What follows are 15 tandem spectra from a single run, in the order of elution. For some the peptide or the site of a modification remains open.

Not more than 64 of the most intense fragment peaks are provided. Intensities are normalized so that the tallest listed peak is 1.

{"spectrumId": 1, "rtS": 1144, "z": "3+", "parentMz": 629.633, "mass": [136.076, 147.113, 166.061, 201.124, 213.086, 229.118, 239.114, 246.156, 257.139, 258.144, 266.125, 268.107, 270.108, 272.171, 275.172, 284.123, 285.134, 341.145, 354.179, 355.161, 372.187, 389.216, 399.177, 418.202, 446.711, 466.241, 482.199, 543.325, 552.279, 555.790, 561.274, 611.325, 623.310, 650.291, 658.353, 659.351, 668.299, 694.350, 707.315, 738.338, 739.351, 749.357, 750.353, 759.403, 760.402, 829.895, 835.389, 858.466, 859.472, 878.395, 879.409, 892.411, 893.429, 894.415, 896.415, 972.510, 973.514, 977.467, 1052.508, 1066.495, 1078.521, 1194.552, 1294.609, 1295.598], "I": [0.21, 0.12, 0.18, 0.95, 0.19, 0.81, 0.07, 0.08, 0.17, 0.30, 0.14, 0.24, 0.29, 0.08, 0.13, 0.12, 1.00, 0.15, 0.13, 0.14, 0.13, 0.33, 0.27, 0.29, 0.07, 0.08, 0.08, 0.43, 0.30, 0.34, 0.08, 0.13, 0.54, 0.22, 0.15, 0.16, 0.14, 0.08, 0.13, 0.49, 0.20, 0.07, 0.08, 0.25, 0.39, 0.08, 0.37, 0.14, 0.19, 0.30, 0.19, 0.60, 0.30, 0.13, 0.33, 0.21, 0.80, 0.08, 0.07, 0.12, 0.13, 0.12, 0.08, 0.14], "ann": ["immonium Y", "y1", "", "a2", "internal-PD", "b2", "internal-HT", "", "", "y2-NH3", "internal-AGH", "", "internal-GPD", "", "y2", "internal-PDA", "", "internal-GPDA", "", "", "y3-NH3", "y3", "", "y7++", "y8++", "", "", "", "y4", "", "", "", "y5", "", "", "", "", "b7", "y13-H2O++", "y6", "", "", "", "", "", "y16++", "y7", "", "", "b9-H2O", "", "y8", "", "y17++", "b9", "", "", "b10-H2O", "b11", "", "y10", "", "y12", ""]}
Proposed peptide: VEVAGHTDSVGPDAYNQK
Match confidence: high

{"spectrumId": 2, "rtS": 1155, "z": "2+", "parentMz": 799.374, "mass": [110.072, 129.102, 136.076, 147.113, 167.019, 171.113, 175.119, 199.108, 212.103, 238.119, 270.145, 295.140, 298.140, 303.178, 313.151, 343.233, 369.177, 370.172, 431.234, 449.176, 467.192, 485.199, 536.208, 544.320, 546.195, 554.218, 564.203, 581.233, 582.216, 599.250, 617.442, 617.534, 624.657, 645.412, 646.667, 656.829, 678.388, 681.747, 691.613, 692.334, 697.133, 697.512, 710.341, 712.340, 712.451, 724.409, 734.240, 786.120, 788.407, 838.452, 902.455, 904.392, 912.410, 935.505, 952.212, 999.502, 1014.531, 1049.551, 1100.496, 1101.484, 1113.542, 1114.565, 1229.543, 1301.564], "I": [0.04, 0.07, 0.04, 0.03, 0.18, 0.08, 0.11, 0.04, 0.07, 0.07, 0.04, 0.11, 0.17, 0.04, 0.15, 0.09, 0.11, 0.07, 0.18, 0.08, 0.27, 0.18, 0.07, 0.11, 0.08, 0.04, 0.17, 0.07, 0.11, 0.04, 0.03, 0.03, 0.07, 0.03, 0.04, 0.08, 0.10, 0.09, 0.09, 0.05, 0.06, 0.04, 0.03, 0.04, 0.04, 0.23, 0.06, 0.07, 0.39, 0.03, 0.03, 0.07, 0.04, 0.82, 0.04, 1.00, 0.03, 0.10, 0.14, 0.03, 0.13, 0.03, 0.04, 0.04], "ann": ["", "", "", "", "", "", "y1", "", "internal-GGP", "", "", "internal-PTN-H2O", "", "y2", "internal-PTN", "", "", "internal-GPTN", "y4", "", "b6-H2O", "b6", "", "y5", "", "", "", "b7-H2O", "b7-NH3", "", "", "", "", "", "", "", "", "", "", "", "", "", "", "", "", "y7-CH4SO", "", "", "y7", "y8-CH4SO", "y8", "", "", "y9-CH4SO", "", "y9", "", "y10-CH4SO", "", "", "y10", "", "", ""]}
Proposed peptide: N[Deamidated]GGGPTNPNPM[Oxidation]LGAQR
Match confidence: fairly high

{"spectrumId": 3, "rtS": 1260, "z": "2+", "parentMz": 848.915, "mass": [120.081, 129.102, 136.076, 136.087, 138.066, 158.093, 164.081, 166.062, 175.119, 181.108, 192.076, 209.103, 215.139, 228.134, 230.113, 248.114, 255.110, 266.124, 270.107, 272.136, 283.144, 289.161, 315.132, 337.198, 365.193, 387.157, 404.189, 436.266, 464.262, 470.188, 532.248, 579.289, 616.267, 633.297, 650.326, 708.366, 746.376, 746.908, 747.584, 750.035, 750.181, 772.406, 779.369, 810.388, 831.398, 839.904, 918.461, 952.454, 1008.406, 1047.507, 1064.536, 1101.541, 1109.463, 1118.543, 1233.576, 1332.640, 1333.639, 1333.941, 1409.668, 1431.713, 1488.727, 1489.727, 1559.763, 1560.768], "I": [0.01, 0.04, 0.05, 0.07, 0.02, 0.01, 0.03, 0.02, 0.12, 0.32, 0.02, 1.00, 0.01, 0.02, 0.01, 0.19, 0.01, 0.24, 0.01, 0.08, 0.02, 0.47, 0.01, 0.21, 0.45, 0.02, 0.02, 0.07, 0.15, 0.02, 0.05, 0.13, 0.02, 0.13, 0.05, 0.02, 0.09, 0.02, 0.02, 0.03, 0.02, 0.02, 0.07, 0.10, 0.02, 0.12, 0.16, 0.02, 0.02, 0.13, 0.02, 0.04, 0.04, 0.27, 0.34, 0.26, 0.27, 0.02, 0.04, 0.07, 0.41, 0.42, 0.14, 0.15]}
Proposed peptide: unidentified

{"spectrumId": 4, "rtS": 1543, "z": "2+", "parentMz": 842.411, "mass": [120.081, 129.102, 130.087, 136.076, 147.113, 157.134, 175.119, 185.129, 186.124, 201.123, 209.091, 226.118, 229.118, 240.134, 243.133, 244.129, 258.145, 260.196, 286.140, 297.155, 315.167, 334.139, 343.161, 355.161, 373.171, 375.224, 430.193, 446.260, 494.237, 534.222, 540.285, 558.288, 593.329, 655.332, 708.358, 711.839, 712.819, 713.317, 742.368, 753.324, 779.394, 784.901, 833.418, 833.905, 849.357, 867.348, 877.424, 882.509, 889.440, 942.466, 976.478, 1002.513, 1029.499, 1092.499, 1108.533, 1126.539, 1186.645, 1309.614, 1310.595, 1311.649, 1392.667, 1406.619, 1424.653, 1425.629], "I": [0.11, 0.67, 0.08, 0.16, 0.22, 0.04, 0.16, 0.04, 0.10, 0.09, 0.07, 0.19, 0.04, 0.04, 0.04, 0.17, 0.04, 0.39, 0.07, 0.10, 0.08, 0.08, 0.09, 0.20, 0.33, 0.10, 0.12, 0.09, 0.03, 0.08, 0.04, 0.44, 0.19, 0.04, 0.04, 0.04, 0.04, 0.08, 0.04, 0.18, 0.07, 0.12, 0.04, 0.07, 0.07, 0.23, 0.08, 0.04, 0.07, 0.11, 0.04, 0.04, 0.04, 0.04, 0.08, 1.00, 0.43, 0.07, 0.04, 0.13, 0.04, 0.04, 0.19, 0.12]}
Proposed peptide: unassigned

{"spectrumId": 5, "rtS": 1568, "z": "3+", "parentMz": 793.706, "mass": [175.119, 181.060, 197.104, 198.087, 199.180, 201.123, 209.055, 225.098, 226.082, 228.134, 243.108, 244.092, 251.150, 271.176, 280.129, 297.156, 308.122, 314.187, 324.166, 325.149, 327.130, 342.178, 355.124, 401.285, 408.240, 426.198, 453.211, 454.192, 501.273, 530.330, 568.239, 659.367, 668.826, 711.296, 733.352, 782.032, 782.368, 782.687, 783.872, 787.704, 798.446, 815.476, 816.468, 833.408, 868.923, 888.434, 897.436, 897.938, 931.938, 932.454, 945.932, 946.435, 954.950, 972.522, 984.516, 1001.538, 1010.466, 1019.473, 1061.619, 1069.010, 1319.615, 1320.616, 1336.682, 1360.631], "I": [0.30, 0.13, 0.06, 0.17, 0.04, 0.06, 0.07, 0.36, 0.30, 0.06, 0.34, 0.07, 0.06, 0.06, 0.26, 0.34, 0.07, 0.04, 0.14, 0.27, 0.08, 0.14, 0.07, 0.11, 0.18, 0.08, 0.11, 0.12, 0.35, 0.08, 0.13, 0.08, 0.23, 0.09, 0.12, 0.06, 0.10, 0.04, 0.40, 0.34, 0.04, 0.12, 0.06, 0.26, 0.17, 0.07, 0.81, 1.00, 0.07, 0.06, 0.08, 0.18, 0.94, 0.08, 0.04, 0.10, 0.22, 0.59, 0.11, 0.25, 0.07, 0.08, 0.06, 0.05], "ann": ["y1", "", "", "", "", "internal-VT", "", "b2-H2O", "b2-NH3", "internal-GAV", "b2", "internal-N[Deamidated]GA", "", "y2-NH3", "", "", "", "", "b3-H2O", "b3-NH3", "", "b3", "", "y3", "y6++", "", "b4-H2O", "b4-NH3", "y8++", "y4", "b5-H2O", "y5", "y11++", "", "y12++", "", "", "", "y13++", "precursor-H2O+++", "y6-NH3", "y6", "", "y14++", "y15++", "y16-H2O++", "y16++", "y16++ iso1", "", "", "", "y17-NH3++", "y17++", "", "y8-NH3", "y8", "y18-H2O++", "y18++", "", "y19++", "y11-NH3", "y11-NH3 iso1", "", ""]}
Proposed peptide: QNVEN[Deamidated]GAVTEGYDADREEIIR
Match confidence: high

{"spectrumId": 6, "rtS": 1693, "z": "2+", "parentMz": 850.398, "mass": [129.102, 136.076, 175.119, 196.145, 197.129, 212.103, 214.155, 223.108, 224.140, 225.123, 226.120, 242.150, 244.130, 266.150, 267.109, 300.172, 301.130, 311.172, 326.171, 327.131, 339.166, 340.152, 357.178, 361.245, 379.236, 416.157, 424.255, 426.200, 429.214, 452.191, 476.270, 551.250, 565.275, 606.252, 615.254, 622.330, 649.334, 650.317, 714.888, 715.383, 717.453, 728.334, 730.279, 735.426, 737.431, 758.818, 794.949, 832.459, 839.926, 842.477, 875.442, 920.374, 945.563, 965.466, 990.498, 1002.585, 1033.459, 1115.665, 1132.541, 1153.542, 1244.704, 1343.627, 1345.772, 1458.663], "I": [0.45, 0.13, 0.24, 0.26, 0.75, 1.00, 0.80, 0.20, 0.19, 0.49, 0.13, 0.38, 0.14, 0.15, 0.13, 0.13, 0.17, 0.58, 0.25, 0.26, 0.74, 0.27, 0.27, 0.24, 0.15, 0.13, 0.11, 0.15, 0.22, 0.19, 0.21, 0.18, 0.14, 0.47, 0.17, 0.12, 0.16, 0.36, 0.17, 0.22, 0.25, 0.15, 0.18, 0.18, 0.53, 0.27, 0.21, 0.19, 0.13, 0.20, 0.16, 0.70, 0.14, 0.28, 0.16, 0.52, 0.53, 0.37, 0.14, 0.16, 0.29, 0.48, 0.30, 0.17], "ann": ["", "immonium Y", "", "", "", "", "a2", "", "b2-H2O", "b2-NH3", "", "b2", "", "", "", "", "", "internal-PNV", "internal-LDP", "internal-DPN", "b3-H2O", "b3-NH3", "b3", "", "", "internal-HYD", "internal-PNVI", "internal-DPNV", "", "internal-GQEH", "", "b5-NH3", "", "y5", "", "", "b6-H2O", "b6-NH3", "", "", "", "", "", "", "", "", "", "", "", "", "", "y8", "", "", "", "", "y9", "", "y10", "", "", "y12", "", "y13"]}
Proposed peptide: QLDPNVIGQEHYDTA
Match confidence: fairly high

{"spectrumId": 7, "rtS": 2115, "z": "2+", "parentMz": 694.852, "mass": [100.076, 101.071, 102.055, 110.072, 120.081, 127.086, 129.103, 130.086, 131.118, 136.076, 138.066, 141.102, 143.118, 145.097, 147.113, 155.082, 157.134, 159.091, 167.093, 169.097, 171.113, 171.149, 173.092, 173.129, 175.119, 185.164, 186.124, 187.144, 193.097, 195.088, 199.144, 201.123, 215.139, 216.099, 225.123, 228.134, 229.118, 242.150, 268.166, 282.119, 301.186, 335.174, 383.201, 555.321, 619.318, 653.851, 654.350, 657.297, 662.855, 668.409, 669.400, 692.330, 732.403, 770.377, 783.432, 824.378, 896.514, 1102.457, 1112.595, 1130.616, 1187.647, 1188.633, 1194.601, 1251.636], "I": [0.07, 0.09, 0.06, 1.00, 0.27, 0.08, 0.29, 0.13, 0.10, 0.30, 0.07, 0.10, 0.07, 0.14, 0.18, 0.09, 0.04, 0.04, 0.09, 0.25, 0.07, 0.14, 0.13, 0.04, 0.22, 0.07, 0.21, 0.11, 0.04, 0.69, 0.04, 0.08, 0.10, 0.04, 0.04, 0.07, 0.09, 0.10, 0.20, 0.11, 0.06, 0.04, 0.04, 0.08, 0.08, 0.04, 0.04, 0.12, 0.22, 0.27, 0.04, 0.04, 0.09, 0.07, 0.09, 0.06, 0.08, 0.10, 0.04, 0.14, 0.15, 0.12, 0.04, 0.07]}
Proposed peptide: none found

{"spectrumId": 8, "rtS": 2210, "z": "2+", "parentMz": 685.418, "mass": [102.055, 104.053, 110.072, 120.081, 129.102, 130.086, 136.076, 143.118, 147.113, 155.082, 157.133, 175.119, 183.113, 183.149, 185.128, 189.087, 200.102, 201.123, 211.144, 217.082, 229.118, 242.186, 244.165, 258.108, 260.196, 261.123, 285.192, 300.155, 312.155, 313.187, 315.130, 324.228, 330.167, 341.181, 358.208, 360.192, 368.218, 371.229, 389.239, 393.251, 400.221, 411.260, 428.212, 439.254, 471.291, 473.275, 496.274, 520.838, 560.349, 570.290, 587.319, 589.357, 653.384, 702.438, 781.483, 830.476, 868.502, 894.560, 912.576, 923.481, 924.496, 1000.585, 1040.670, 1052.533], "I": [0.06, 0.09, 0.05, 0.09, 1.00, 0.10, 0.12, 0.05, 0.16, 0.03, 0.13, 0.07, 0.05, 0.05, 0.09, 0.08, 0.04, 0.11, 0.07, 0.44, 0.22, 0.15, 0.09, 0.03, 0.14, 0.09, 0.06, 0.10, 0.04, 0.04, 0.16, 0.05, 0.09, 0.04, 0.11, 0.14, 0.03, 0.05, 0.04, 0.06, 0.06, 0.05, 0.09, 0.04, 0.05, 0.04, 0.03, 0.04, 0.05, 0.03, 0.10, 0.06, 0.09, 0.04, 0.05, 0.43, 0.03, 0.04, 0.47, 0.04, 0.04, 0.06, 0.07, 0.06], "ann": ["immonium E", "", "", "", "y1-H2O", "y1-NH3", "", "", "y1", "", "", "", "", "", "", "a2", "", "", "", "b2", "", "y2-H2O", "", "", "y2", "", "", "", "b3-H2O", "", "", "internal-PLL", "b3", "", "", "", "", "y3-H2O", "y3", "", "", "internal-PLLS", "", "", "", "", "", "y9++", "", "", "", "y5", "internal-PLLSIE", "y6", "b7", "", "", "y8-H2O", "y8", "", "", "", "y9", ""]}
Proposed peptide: SEIKPLLSIELK
Match confidence: high

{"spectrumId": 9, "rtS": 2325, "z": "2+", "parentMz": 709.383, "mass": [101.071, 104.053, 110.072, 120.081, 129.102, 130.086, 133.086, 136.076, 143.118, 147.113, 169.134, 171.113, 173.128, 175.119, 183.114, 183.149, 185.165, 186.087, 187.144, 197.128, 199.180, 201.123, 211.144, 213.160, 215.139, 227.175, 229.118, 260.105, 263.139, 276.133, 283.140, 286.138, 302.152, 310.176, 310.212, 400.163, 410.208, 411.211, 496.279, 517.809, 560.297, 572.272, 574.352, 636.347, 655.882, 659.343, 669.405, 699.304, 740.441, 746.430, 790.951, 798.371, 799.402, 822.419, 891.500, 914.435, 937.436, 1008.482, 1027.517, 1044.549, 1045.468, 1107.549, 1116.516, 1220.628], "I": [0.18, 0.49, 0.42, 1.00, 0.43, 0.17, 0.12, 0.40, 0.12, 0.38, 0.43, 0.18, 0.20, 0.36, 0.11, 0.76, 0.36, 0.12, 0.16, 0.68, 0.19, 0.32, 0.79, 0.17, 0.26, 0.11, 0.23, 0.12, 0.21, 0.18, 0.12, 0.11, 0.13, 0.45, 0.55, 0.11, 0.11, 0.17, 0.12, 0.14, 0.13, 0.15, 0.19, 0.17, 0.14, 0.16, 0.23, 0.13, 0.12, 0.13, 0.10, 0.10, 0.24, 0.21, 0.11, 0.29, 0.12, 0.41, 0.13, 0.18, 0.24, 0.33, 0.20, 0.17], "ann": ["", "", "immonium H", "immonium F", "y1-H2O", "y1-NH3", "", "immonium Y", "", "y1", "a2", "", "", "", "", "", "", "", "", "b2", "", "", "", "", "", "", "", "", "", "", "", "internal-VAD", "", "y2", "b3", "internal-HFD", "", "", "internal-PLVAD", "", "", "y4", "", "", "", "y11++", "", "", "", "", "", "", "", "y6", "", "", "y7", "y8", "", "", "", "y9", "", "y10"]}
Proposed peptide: VPLVADIHFDYK isolated at M+1
Match confidence: high

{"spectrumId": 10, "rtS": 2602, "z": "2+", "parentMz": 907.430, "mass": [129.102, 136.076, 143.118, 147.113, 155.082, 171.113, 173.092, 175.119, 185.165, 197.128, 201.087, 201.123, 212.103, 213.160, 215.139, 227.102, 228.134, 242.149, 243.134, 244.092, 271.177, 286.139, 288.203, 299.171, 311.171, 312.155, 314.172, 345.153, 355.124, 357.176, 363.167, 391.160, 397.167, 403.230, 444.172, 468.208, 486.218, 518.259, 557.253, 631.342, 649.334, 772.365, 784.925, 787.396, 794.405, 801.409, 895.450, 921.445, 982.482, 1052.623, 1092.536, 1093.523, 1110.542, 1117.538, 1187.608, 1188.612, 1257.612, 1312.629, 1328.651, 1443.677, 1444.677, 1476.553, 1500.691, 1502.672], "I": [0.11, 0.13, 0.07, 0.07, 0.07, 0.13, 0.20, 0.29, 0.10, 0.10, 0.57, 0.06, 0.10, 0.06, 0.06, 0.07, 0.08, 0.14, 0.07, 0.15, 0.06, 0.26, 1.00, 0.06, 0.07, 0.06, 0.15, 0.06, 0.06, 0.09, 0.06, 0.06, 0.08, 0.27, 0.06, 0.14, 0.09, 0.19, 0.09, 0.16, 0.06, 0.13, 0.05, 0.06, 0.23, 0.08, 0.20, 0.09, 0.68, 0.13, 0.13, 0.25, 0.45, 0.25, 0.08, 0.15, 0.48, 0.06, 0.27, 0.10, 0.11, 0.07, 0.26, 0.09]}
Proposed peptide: no reliable match

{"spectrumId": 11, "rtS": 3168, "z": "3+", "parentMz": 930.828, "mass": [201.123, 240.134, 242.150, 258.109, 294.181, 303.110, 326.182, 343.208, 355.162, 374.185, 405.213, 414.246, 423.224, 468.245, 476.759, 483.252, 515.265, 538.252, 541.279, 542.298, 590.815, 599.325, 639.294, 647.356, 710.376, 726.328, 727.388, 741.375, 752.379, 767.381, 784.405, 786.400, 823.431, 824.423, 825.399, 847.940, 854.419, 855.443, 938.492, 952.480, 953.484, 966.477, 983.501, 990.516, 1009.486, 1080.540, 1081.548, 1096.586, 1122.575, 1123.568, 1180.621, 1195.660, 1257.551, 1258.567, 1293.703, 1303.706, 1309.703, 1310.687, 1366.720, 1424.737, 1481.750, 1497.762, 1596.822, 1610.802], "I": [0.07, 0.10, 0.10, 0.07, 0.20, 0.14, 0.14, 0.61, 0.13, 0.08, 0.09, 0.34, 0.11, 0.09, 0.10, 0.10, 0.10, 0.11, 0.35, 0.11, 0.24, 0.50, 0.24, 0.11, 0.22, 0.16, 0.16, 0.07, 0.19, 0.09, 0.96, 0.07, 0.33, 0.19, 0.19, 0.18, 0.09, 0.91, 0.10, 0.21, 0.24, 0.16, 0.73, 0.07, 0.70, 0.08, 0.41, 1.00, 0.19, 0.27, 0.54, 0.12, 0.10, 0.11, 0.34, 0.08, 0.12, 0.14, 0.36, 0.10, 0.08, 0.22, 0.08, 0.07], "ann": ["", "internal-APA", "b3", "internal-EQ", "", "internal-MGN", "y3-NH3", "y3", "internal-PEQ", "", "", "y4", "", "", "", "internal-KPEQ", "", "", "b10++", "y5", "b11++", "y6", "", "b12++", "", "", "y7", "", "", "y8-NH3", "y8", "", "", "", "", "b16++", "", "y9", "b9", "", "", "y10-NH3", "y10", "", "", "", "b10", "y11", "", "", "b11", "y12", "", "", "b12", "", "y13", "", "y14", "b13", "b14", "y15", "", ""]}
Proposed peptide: AGLKPEQVDE[Methyl]VIMGNVLQAGQGQAPAR
Match confidence: low
Lower-ranked matches: AGLKPEQVD[Methyl]EVIMGNVLQAGQGQAPAR (very low); AGLKPE[Methyl]QVDEVIMGNVLQAGQGQAPAR (very low)
These differ only in where the modification sits.

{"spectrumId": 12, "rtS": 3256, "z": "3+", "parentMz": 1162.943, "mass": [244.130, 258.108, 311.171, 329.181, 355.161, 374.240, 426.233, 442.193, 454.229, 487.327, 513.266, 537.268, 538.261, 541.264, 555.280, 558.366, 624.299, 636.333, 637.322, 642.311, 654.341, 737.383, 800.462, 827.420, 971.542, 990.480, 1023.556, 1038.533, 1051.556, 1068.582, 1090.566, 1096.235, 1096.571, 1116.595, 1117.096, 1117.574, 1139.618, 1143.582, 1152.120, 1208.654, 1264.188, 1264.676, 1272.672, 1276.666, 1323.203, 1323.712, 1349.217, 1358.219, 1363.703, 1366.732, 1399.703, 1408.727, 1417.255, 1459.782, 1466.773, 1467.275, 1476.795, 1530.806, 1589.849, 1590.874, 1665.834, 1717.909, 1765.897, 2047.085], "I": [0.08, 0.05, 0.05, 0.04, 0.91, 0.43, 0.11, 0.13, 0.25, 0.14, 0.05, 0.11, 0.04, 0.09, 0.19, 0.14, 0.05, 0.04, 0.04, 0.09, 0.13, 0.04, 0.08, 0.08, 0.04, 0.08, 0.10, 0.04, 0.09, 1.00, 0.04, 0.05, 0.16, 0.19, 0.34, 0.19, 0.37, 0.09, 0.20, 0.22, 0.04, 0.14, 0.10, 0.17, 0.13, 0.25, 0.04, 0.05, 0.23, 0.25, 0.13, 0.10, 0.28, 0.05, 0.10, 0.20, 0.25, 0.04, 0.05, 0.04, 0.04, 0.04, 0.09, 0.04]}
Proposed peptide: no peptide assigned

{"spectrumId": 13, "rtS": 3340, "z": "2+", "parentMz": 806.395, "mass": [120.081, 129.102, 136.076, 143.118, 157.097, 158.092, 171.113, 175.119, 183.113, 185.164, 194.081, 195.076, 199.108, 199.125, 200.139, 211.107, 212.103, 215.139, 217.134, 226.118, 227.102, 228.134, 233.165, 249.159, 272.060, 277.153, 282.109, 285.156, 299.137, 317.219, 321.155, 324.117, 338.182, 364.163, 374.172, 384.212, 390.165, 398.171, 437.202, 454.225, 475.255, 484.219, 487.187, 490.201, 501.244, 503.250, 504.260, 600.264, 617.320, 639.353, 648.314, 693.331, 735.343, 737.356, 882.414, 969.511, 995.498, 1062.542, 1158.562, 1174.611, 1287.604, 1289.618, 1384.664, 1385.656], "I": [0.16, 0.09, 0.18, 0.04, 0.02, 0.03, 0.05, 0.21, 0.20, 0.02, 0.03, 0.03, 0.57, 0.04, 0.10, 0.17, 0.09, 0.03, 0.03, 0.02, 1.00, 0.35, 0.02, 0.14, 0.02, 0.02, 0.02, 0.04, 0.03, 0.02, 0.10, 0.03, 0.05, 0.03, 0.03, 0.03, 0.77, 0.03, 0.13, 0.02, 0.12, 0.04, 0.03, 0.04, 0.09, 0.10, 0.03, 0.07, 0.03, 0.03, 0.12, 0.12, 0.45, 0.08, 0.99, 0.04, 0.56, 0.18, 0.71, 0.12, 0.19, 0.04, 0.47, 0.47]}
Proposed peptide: none found

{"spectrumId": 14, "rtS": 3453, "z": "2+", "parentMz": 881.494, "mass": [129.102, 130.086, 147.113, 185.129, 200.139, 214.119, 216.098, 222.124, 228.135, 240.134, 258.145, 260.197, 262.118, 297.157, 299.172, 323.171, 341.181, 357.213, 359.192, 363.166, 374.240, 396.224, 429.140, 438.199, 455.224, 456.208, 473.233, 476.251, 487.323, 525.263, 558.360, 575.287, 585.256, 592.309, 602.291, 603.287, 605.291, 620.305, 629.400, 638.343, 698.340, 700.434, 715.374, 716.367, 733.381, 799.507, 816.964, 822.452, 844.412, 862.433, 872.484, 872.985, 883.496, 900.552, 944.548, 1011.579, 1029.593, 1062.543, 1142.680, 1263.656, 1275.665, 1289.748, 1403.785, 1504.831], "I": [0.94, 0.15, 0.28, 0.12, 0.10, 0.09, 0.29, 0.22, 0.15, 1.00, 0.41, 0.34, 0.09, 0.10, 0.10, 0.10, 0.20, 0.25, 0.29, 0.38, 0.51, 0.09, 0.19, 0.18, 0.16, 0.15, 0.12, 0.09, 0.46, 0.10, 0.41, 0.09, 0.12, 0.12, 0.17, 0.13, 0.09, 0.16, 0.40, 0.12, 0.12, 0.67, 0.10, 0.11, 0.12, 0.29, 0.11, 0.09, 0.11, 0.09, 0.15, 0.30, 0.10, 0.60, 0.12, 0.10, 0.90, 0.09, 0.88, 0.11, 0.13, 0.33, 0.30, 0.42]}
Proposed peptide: no confident match

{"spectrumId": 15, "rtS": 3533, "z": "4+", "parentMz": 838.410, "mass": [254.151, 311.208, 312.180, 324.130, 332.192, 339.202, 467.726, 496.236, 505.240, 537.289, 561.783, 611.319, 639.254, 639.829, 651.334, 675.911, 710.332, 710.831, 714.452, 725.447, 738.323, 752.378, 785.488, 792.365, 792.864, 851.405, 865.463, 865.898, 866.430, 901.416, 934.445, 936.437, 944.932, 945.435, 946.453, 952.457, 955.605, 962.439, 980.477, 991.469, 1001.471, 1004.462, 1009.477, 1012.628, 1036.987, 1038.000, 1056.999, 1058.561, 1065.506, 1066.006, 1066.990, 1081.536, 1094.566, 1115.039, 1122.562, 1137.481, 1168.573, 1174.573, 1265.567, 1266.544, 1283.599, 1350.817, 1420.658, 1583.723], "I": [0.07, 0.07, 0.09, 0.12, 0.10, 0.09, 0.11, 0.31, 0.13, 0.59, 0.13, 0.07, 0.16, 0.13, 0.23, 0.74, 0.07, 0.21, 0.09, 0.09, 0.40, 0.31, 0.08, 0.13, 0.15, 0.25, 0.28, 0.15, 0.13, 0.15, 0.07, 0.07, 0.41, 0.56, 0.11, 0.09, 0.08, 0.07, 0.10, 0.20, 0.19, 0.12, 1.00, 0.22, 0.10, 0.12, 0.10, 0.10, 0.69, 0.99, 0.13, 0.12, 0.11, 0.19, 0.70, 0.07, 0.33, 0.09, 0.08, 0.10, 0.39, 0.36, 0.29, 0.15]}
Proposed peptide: not identified

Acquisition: The proteins underwent trypsin digestion. Analysis was carried out on Q Exactive.